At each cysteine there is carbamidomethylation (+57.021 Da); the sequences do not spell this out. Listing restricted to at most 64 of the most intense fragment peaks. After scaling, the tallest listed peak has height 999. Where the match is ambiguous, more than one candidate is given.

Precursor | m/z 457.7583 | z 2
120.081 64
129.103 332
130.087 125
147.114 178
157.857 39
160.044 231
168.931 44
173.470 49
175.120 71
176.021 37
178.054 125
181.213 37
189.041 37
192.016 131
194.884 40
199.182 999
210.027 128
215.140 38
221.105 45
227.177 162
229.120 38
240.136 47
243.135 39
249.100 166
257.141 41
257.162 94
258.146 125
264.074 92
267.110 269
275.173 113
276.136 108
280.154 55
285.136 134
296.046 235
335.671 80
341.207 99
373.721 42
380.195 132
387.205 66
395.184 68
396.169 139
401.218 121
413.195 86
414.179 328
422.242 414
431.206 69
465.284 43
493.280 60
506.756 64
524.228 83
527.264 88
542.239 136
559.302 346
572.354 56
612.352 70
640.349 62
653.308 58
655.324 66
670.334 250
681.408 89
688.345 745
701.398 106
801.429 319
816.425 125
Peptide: LIEHFQK
Estimated probability: 99%
Other contenders: none found
PTMs: none | Monoisotopic mass: 913.5022 Da | Bonds covered: 6 of 6 | Stretches of unproven order: none
Ions assigned:
120.081 64 F immonium
129.103 332 y1-18
130.087 125 y1-17
147.114 178 y1
157.857 39 ?
160.044 231 ?
168.931 44 ?
173.470 49 ?
175.120 71 ?
176.021 37 ?
178.054 125 ?
181.213 37 ?
189.041 37 ?
192.016 131 ?
194.884 40 ?
199.182 999 a2
210.027 128 ?
215.140 38 int. IE-28
221.105 45 ?
227.177 162 b2
229.120 38 ?
240.136 47 ?
243.135 39 int. IE
249.100 166 int. EH-18
257.141 41 int. HF-28
257.162 94 y2-18
258.146 125 y2-17
264.074 92 ?
267.110 269 int. EH
275.173 113 y2
276.136 108 int. FQ
280.154 55 y4^2+
285.136 134 int. HF
296.046 235 ?
335.671 80 y5-18^2+
341.207 99 ?
373.721 42 ?
380.195 132 int. IEH
387.205 66 ?
395.184 68 ?
396.169 139 int. EHF-18
401.218 121 y6^2+
413.195 86 int. HFQ
414.179 328 int. EHF
422.242 414 y3
431.206 69 ?
465.284 43 a4
493.280 60 b4
506.756 64 ?
524.228 83 ?
527.264 88 int. IEHF
542.239 136 int. EHFQ
559.302 346 y4
572.354 56 ?
612.352 70 a5
640.349 62 b5
653.308 58 ?
655.324 66 ?
670.334 250 y5-18
681.408 89 ?
688.345 745 y5
701.398 106 ?
801.429 319 y6
816.425 125 ?

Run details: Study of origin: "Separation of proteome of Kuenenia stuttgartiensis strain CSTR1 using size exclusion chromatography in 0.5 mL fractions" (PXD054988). The sample under study is from Candidatus Kuenenia stuttgartensis. Conditions of this sample: run type: fraction series; strain: CSTR1; material: cell extract; extract: size exclusion fraction F4 (0.5 mL); fraction: F4. Peptides were produced with trypsin as the protease. The peptide ions were fragmented by HCD; the mass spectrometer was Orbitrap Fusion.